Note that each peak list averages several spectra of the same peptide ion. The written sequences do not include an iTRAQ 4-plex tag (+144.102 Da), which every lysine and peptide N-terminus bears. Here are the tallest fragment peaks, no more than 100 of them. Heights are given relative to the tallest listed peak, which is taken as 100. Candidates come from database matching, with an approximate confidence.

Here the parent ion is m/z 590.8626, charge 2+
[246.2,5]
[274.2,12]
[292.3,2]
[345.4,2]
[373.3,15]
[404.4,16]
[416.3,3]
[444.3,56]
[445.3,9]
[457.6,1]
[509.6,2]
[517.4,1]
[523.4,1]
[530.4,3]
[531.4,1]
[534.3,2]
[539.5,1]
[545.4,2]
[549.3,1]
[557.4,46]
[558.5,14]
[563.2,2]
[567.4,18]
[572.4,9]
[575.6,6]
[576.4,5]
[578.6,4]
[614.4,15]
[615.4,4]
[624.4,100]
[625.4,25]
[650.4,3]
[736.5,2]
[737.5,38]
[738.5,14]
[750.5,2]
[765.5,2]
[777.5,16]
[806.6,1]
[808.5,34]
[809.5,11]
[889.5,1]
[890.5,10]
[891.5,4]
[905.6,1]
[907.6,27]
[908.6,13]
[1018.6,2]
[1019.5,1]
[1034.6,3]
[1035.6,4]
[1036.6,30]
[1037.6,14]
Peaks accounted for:
404.4 y2+ +IK
567.4 y3+ +Y
624.4 y4+ +G
737.5 y5+ +I
808.5 y6+ +A
907.6 y7+ +V
274.2 b1+ +E
373.3 b2+ +V
444.3 b3+ +A
557.4 b4+ +I
614.4 b5+ +G
777.5 b6+ +Y
890.5 b7+ +I
246.2 a1+
416.3 a3+
445.3 b3+ isotope
558.5 b4+ isotope
615.4 b5+ isotope
625.4 y4+ isotope
738.5 y5+ isotope
809.5 y6+ isotope
891.5 b7+ isotope
908.6 y7+ isotope
Peptide call: EVAIGYIK (firm, 99%)
Modifications: only the fixed ones
Chemical formula: C50[13C]6H93N11[15N]2O14
Theoretical neutral mass: 1179.7107 Da
Cleavages seen: 7 of 7

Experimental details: organism=Arabidopsis thaliana. Fragmentation: CID. Expect fragment mass errors of up to 0.5 m/z.